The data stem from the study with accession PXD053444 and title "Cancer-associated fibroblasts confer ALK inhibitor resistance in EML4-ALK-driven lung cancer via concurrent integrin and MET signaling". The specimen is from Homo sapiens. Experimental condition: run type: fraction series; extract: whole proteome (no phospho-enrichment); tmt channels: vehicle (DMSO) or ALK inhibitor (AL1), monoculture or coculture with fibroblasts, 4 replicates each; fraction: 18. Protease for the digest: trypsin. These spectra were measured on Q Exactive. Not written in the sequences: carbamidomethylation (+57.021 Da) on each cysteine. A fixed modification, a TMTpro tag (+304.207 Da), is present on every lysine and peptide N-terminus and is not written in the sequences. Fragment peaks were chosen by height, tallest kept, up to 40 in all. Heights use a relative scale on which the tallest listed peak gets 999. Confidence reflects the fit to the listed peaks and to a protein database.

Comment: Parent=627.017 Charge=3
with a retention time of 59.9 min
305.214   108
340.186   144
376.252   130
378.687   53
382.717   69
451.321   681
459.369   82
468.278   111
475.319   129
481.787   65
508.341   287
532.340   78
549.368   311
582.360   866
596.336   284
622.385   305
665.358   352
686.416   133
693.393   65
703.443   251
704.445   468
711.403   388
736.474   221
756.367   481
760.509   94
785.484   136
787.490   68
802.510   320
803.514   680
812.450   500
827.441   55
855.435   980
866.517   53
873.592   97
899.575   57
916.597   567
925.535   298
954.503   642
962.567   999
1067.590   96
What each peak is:
451.321: y1
582.360: y2
711.403: y3
812.450: y4
925.535: y5
468.278: b1
596.336: b2
756.367: b3
855.435: b4
954.503: b5
1067.590: b6
693.393: y3-H2O
827.441: a4
305.214: whole tag
Candidate: YQCVVLTEMK, 99%
PTMs: only the fixed ones | Molecular formula: C71[13C]14H141N15[15N]4O23S2 | Cleavages seen: 9 of 9 | Source protein: Ubiquitin-like modifier-activating enzyme 6 (UBA6, A0AVT1) | Position in protein: 154-163 | Protein's organism: Homo sapiens | Order not shown by the fragments: none